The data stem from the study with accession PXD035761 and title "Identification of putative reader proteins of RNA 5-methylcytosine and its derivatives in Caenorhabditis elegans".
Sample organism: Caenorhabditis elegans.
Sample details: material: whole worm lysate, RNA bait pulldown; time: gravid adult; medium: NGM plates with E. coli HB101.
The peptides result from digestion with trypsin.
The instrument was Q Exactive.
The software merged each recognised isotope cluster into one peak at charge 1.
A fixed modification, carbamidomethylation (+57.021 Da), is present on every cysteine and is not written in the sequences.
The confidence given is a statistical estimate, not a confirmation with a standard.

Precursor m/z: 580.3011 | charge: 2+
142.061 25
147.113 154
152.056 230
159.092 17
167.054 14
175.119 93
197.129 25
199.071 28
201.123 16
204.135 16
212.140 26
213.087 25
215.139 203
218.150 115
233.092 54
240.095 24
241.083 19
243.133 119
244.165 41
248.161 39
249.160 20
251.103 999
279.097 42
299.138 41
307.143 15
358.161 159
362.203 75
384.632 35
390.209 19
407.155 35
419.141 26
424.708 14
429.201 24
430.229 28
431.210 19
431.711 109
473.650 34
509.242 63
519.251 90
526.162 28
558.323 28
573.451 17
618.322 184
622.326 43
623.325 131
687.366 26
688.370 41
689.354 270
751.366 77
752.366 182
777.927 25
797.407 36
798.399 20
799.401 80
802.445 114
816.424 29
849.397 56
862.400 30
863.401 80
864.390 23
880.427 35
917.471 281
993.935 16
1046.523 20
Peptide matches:
1) IEDLAVETNR | very strong
PTMs: none; Theoretical neutral mass: 1158.5881 Da; Explained intensity: 32%; Bond coverage: 8 of 9; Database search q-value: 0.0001; Stretches of unproven order: T8-N9
Labelled peaks: 175.119 y1; 215.139 a2; 243.133 b2; 358.161 b3; 390.209 y3; 429.201 EDLA internal; 519.251 y4; 618.322 y5; 689.354 y6; 802.445 y7; 917.471 y8; 1046.523 y9